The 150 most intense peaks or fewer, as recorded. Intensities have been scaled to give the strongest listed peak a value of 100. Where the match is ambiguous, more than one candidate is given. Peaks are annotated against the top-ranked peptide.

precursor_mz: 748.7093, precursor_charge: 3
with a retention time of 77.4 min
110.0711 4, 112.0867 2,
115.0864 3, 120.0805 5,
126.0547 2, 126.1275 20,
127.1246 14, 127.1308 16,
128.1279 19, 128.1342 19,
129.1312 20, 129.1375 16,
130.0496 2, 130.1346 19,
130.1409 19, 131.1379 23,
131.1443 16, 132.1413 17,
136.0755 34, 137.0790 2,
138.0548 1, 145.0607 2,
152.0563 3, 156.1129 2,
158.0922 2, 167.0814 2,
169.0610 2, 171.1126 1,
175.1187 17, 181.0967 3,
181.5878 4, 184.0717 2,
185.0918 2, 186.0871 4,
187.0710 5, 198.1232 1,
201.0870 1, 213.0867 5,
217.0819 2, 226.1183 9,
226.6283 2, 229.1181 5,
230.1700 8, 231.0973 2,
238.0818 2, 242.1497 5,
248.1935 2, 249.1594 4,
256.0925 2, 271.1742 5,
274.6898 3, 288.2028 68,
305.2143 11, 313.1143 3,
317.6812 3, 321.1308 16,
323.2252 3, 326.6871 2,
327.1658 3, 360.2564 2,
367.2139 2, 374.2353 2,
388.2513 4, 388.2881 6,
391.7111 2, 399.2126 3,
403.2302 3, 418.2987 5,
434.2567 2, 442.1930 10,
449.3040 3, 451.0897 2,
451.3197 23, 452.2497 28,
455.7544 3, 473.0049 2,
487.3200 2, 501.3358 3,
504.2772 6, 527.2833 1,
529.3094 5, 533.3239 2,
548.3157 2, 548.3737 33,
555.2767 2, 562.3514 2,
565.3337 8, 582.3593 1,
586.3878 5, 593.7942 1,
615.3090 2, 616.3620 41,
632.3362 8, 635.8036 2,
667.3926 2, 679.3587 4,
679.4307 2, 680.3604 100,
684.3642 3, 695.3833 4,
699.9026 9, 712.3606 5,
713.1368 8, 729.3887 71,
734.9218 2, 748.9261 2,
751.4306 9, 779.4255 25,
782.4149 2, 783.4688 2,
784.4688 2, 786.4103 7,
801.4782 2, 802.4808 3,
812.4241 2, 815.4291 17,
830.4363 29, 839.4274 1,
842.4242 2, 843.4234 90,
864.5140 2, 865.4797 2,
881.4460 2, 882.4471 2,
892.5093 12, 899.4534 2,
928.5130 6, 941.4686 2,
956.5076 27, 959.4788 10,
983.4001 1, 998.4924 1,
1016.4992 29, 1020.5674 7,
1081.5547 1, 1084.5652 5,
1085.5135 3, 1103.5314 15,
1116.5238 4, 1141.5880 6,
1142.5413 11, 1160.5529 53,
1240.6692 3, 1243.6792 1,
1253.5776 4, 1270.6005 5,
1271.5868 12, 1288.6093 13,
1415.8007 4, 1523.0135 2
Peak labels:
112.0867,imm R-NH3
126.1275,reporter ion
127.1246,reporter ion
127.1308,reporter ion
128.1279,reporter ion
128.1342,reporter ion
129.1312,reporter ion
129.1375,reporter ion
130.1346,reporter ion
130.1409,reporter ion
131.1379,reporter ion
131.1443,reporter ion
132.1413,reporter ion
136.0755,imm Y
137.0790,imm Y isotope
145.0607,int(GS)
158.0922,y1-NH3
169.0610,int(GE-H2O)
175.1187,y1
186.0871,int(QG)
187.0710,int(GE)
198.1232,int(PQ-CO)
213.0867,int(ET-H2O)
217.0819,int(TD)
226.1183,int(PQ)
229.1181,int(LD)
231.0973,int(ET)
242.1497,int(LQ)
271.1742,y2-NH3
288.2028,y2
305.2143,tag ion
327.1658,int(TPQ)
403.2302,y3
442.1930,int(PQTD)
452.2497,b1
501.3358,b2-CH4SO
504.2772,y4
555.2767,int(PQTDI)
565.3337,b2
615.3090,y5-NH3
616.3620,b3-CH4SO
632.3362,y5
635.8036,y12-H2O 2+
680.3604,b3
712.3606,y6-NH3
729.3887,y6
779.4255,b4-CH4SO
812.4241,y7-H2O
815.4291,a4
830.4363,y7
843.4234,b4
892.5093,b5-CH4SO
928.5130,a5
941.4686,y8-H2O
956.5076,b5
959.4788,y8
998.4924,y9-H2O
1016.4992,y9
1020.5674,b6-CH4SO
1084.5652,b6
1085.5135,y10-H2O
1103.5314,y10
1141.5880,b7
1142.5413,y11-H2O
1160.5529,y11
1270.6005,y12-H2O
1271.5868,y12-NH3
1288.6093,y12
Suggested sequence: [TMTpro]-M[Oxidation]LDYLQGSGETPQTDIR (99%)
Explained intensity: 78%
Bond coverage: 16 of 16
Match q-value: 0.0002
Protein: Neutral alpha-glucosidase AB (Ganab, Q8BHN3)
Measured neutral mass: 2243.106 Da
Stretches of unproven order: none

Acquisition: Material from Mus musculus was analysed. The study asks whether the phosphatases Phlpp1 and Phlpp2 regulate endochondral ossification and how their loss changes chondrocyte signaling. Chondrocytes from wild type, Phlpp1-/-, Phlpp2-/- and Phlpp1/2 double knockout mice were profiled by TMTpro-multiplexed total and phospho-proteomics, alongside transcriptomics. Recorded for this sample: material: chondrocytes; extract: phosphopeptide enriched (Fe-NTA); fraction: 04. Cleaved with trypsin. Instrument: Orbitrap Fusion Lumos.